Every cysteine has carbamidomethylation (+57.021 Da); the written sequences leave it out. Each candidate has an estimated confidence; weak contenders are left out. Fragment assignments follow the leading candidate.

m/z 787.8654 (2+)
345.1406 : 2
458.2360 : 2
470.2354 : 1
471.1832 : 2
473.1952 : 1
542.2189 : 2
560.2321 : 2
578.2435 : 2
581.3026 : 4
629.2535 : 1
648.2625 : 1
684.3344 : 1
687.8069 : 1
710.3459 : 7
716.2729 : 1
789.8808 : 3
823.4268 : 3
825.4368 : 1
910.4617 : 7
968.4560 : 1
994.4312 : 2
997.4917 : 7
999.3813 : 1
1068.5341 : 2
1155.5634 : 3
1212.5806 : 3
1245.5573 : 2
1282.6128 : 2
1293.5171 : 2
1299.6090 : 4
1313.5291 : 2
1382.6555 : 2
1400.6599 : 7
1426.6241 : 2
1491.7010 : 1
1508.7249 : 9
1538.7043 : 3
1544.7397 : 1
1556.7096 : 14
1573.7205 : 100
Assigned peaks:
y5: 581.30
y6: 710.35
y7: 823.43
y8: 910.46
y9: 997.49
y10: 1068.53
y11: 1155.56
y12: 1212.58
y13: 1299.61
y14: 1400.66
b7: 578.24
b11: 994.43
y14-H2O: 1382.66
b4-H2O: 345.14
b7-H2O: 560.23
Likeliest peptide: SSTSGSASSLESGVYR
Conf.: very strong, 99%
Also possible: none found
Modified residues: none | Chemical formula: C63H103N19O28 | Calculated mass: 1573.7220 Da | Intensity explained: 26% | Protein match: G2 and S phase-expressed protein 1 (Gtse1, Q8R080) | Residues: 310-325 | Taxon: Mus musculus

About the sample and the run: The sample was sourced from Mus musculus. Recorded for this sample: treatment: proximity-dependent biotinylation of Lima1 interactors; extract: anti-biotin antibody enrichment of biotinylated peptides. The sample was digested using trypsin. Instrument: timsTOF Pro. Processing: isotope clusters collapsed and converted to charge 1; other peaks left as measured.